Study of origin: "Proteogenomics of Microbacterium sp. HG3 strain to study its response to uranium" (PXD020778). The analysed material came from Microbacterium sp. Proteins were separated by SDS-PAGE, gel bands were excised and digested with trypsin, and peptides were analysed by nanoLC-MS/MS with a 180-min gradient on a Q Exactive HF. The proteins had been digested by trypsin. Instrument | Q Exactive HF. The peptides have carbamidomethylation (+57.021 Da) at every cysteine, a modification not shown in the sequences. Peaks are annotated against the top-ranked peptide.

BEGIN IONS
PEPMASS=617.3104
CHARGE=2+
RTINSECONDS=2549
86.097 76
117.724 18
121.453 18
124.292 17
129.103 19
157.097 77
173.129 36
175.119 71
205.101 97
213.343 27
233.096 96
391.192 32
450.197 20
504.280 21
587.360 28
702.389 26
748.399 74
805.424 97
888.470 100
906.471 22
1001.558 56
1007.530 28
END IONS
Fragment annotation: [(888.470, "y8-H2O"), (805.424, "y7"), (86.097, "imm. L/I"), (748.399, "y6"), (175.119, "y1"), (391.192, "y3"), (1007.530, "y9"), (906.471, "y8"), (504.280, "y4")]
Best hit: EPTTGPFLSER (confidence 99%)
Molecular formula: C54H84N14O19 | Calculated mass: 1232.6037 Da | Matched intensity: 49% | Bonds covered: 7 of 10 | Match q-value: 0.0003 | Protein: Sugar ABC transporter ATP-binding protein (NMQ05_16050, A0ACD4B5C2) | Protein positions: 106-116